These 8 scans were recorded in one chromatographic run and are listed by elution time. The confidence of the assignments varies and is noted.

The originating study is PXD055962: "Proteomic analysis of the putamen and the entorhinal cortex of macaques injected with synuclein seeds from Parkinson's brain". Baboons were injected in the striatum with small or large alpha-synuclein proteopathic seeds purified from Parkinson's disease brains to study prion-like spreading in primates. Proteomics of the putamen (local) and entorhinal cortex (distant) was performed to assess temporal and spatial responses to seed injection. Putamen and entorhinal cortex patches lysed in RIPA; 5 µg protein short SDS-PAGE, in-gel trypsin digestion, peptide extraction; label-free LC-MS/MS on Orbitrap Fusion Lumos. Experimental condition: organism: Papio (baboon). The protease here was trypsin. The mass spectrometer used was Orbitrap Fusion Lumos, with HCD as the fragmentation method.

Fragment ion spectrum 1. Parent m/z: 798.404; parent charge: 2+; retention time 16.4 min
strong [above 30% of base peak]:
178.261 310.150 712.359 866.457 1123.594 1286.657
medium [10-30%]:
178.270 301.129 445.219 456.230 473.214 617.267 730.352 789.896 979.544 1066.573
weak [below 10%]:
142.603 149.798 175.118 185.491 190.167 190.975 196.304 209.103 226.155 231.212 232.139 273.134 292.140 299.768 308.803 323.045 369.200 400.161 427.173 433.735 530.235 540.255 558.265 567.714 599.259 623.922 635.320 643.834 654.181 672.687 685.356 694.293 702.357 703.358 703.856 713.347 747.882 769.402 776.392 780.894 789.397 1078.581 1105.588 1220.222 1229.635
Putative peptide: TAHYGSLPQK[Carbamidomethyl]SHGR - 0.75
Annotation: {"y1": 175.118, "y2": 232.139, "y3": 369.200, "y4": 456.230, "y6": 769.402, "y7": 866.457, "y7++": 433.735, "y8": 979.544, "y9": 1066.573, "y10": 1123.594, "y11": 1286.657, "y11++": 643.834, "y12++": 712.359, "y13++": 747.882, "b3": 310.150, "b4": 473.214, "b5": 530.235, "b6": 617.267, "b7": 730.352, "y10-H2O": 1105.588, "y11-NH3++": 635.320, "y12-H2O++": 703.358, "y12-NH3++": 703.856, "b3-H2O": 292.140, "b6-H2O": 599.259, "a4": 445.219, "a7": 702.357, "precursor-H2O++": 789.397, "precursor-NH3++": 789.896, "internal-AH": 209.103, "internal-HY-CO": 273.134, "internal-HY": 301.129}

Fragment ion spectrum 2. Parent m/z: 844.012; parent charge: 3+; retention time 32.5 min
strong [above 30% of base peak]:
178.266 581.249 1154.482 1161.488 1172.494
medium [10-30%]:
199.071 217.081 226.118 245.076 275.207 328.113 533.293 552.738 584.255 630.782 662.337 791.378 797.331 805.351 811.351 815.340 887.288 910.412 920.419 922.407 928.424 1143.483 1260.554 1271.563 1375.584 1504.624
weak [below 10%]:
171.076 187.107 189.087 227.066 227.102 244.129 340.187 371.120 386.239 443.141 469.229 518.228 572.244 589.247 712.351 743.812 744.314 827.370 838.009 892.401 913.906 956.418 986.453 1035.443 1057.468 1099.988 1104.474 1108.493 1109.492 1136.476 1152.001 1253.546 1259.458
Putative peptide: ESEDKPEIEDVGS[Phospho]DEEEEEKK - 0.99
From protein: Heat shock protein 90 alpha family class A member 1 (HSP90AA1, A0A096NJT7)
Annotation: {"y2": 275.207, "y4": 533.293, "y5": 662.337, "y6": 791.378, "y7": 920.419, "y8": 1035.443, "y8++": 518.228, "y10": 1259.458, "b2": 217.081, "b5": 589.247, "b7": 815.340, "b8": 928.424, "b9": 1057.468, "b10": 1172.494, "b11": 1271.563, "y3-H2O": 386.239, "y9-H3PO4": 1104.474, "y9-H3PO4++": 552.738, "y10-H3PO4": 1161.488, "y10-H3PO4++": 581.249, "y11-H3PO4": 1260.554, "y11-H3PO4++": 630.782, "y12-H3PO4": 1375.584, "y13-H3PO4": 1504.624, "y16-H3PO4++": 922.407, "y17-H3PO4++": 986.453, "y19-H3PO4++": 1108.493, "y20-H3PO4++": 1152.001, "b2-H2O": 199.071, "b3-H2O": 328.113, "b4-H2O": 443.141, "b7-H2O": 797.331, "b8-H2O": 910.412, "b10-H2O": 1154.482, "b11-H2O": 1253.546, "b20-H3PO4++": 1143.483, "a2": 189.087, "precursor-H3PO4+++": 811.351, "precursor-H2O+++": 838.009, "internal-ED-H2O": 227.066, "internal-PE": 227.102, "internal-DK": 244.129, "internal-ED": 245.076, "internal-PEI": 340.187, "internal-PEIE": 469.229, "internal-PEIED": 584.255}

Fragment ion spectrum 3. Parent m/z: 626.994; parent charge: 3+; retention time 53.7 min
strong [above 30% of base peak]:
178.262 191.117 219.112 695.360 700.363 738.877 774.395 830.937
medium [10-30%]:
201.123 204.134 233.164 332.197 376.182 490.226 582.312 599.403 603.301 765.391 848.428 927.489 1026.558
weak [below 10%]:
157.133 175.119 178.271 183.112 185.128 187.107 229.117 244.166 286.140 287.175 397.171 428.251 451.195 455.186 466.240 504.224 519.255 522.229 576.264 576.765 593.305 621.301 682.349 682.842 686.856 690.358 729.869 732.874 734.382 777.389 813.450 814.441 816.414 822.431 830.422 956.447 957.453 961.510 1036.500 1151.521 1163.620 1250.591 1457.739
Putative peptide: AFLASPEHVNLPINGN[Deamidated]GK - 0.90
Annotation: {"y2": 204.134, "y4": 376.182, "y5": 490.226, "y7": 700.363, "y8": 813.450, "y9": 927.489, "y10": 1026.558, "y11": 1163.620, "y11++": 582.312, "y13++": 695.360, "y14++": 738.877, "y15++": 774.395, "y16++": 830.937, "b2": 219.112, "b3": 332.197, "y2-NH3": 187.107, "y14-H2O++": 729.869, "y15-H2O++": 765.391, "y16-NH3++": 822.431, "a2": 191.117, "internal-LA-CO": 157.133, "internal-LA": 185.128, "internal-SPEH": 451.195, "internal-PEHVNL": 690.358}

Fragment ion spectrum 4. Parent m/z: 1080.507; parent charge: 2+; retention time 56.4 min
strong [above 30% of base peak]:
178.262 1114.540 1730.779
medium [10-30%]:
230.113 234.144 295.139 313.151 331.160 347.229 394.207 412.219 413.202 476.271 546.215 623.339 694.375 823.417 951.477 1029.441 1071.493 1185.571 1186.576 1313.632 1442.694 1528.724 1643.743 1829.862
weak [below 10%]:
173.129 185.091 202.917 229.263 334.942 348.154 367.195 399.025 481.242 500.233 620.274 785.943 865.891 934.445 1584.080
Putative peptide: QTTVSN[Deamidated]SQQAYQEAFEISK - 0.98
From protein: Tyrosine 3-monooxygenase/tryptophan 5-monooxygenase activation protein beta (YWHAB, A0A8I5NP14)
Annotation: {"y2": 234.144, "y3": 347.229, "y4": 476.271, "y5": 623.339, "y6": 694.375, "y7": 823.417, "y8": 951.477, "y9": 1114.540, "y10": 1185.571, "y11": 1313.632, "y13": 1528.724, "y14": 1643.743, "y15": 1730.779, "y15++": 865.891, "y16": 1829.862, "b2": 230.113, "b3": 331.160, "y8-NH3": 934.445, "b3-H2O": 313.151, "b4-H2O": 412.219, "b4-NH3": 413.202, "b5-NH3": 500.233, "b10-NH3": 1029.441, "precursor-H2O++": 1071.493, "internal-EAF": 348.154, "y10 isotope": 1186.576}

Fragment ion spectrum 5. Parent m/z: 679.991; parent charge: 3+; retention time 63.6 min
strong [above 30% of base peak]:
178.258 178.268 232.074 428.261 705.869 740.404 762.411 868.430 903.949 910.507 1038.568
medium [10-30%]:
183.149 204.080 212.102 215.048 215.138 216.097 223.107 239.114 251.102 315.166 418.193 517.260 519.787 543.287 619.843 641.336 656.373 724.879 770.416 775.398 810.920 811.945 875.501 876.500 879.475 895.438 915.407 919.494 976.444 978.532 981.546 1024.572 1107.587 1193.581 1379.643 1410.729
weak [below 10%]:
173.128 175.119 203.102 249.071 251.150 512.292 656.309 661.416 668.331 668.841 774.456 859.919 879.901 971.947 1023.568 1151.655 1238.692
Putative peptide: unknown

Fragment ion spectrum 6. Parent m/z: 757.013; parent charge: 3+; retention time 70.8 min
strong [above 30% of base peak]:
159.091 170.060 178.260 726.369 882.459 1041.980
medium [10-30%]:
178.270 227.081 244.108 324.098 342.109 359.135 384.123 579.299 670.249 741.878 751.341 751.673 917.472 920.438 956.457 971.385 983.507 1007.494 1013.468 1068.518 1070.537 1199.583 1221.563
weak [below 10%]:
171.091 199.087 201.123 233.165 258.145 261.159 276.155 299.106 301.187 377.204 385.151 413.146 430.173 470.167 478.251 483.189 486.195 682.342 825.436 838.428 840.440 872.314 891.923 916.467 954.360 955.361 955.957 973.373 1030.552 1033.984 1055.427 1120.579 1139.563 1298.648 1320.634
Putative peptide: none found

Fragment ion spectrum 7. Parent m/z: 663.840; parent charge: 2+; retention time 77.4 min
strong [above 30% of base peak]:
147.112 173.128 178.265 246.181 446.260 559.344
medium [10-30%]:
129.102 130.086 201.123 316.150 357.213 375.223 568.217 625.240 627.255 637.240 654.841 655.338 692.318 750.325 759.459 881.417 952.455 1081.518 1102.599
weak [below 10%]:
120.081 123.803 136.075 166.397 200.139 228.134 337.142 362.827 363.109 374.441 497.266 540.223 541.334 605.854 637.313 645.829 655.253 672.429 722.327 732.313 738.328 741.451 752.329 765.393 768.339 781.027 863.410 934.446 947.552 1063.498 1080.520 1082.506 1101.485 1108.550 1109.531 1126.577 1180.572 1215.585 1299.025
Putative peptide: SLDLDSIIAEVK with an aluminium ion in place of three protons (+23.958 Da); the site is not settled - 0.90
Annotation: {"y1": 147.112, "y2": 246.181, "y3": 375.223, "y4": 446.260, "y5": 559.344, "y6": 672.429, "y7": 759.459, "b2": 201.123, "b3": 316.150, "b5": 568.217, "b6": 655.253, "b7": 768.339, "b8": 881.417, "b9": 952.455, "b11": 1180.572, "y1-H2O": 129.102, "y1-NH3": 130.086, "y3-H2O": 357.213, "y5-H2O": 541.334, "y7-H2O": 741.451, "y9-H2O++": 497.266, "y10-H2O": 1108.550, "y10-NH3": 1109.531, "b6-H2O": 637.240, "b7-H2O": 750.325, "b8-H2O": 863.410, "b9-H2O": 934.446, "a2": 173.128, "a5": 540.223, "a6": 627.255}

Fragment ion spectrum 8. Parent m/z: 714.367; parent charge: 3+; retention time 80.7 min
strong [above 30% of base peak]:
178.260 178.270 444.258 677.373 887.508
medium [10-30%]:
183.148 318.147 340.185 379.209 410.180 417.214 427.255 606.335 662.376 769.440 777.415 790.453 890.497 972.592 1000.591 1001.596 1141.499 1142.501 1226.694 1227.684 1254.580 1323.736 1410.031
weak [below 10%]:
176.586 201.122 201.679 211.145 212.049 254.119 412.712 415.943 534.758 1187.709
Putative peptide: M[Oxidation]GLVSC[Carbamidomethyl]GPPPELPLAQVFGR - 0.99
From protein: Brevican core protein (BCAN, A0A096NDK6)
Annotation: {"y3": 379.209, "y5": 606.335, "y6": 677.373, "y7": 790.453, "y8": 887.508, "y8++": 444.258, "y9": 1000.591, "y11": 1226.694, "y12": 1323.736, "y12++": 662.376, "b3": 318.147, "b4": 417.214, "b11": 1141.499, "b12": 1254.580, "internal-LP-CO": 183.148, "internal-LP": 211.145, "internal-PEL": 340.185, "y9 isotope": 1001.596, "b11 isotope": 1142.501}